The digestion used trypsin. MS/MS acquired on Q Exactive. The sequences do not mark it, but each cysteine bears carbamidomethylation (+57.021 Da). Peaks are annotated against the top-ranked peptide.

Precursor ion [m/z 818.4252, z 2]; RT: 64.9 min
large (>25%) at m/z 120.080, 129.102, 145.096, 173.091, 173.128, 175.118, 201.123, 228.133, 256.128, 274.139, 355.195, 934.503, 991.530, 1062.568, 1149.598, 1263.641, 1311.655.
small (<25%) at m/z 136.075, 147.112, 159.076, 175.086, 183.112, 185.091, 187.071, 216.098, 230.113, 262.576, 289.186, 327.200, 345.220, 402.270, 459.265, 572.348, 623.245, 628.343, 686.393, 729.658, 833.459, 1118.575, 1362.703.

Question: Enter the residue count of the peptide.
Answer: The peptide is 16 residues long.

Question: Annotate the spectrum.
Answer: 120.080: immonium F | 145.096: a2 | 159.076: internal SA | 173.091: b2 | 173.128: internal TV-CO | 175.118: y1 | 183.112: internal TV-H2O | 201.123: internal TV | 216.098: internal SAG | 228.133: internal NL | 230.113: internal AGT | 256.128: b3-H2O | 274.139: b3 | 345.220: y3 | 355.195: b4-H2O | 459.265: y4 | 572.348: y5 | 686.393: y6 | 833.459: y7 | 934.503: y8 | 991.530: y9 | 1062.568: y10 | 1149.598: y11 | 1263.641: y12 | 1362.703: y13

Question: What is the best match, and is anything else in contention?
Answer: TATVNSAGTFNLNGLR [0.99]

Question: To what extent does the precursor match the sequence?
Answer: The calculated m/z comes out at 818.4261, for an error of -1.1 ppm.

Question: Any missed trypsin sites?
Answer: No site was missed.

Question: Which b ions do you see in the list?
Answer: b2 and b3.

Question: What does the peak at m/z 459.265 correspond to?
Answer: The signal at m/z 459.265 is annotated y4: the last 4 residues (NGLR), charge 1+.